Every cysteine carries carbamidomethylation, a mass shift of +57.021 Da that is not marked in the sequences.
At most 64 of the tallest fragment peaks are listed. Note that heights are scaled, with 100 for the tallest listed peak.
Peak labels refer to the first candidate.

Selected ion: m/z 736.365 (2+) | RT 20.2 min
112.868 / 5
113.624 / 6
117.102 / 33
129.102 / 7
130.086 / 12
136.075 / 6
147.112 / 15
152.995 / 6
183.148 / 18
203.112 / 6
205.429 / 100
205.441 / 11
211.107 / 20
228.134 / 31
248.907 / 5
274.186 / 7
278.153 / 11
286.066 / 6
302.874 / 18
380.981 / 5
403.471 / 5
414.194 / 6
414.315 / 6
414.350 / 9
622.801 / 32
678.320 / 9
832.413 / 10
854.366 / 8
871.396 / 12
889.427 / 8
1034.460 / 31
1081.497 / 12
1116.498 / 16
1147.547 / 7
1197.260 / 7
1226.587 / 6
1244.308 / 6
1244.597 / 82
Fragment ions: 147.11 y1+, 278.15 y2+, 871.40 y8+, 1034.46 y9+, 1147.55 y10+, 1244.60 y11+, 622.80 y11++, 228.13 b2+, 1081.50 b10+, 129.10 y1-H2O+, 130.09 y1-NH3+, 854.37 y8-NH3+, 1226.59 y11-H2O+, 678.32 y12-NH3++, 211.11 b2-NH3+, 136.08 Y immonium
Suggested sequence: VQPIYGGTNEIMK plus a sodium ion in place of a proton (+21.982 Da), site not determined 90%
Species: Mus musculus
Observed mass: 1470.715 Da

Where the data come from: organism=Mus musculus. Co-immunoprecipitation proteomics from mouse hearts to examine interaction partners of BCKDH complex component DBT and of MCCA in wild type versus mitolnc-deficient mice. Specific antibody pull-downs are compared with IgG control pull-downs, with three biological replicates per group, each analysed as several runs. Conditions of this sample: genotype: wild type; treatment: IgG control pull-down. The sample was digested using trypsin. Recorded with HCD fragmentation (instrument: Q Exactive).